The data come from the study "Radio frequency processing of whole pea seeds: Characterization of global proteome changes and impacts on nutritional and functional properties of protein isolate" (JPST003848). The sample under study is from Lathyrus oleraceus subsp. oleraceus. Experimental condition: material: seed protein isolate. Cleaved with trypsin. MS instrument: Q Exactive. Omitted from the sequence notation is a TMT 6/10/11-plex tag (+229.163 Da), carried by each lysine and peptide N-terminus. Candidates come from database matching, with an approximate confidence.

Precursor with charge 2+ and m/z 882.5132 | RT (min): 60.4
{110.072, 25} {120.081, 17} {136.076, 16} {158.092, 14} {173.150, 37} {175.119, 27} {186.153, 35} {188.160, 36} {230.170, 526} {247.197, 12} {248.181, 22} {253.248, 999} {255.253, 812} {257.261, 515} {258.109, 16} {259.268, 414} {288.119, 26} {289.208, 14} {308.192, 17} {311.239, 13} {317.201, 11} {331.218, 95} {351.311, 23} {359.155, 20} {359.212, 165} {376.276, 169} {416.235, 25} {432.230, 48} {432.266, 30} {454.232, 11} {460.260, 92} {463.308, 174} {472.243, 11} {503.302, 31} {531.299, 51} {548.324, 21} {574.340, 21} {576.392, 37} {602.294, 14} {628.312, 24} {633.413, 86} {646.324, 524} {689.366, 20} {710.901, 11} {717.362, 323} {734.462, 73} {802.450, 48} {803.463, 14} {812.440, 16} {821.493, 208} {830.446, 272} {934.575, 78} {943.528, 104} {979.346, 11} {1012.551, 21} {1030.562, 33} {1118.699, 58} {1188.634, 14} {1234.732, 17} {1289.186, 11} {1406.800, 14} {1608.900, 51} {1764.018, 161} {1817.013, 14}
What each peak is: 376.28 (y1 +K), 463.31 (y2 +S), 576.39 (y3 +L), 633.41 (y4 +G), 734.46 (y5 +T), 821.49 (y6 +S), 934.58 (y7 +I), 1118.70 (y9 +AL), 359.21 (b1 +E), 460.26 (b2 +T), 531.30 (b3 +A), 646.32 (b4 +D), 717.36 (b5 +A), 830.45 (b6 +L), 943.53 (b7 +I), 1030.56 (b8 +S), 1188.63 (b10 +TG), 628.31 (b4-H2O), 812.44 (b6-H2O), 1012.55 (b8-H2O), 331.22 (a1), 432.27 (a2), 503.30 (a3), 689.37 (a5), 802.45 (a6), 1764.02 (prec), 258.11 (internal-ADA), 288.12 (internal-TAD), 359.16 (internal-TADA), 230.17 (whole tag)
Candidate: ETADALISTGLSK [99%]
Modifications: only the fixed ones
Chemical formula: C71[13C]8H136N16[15N]2O26
Bonds covered: 12 of 12
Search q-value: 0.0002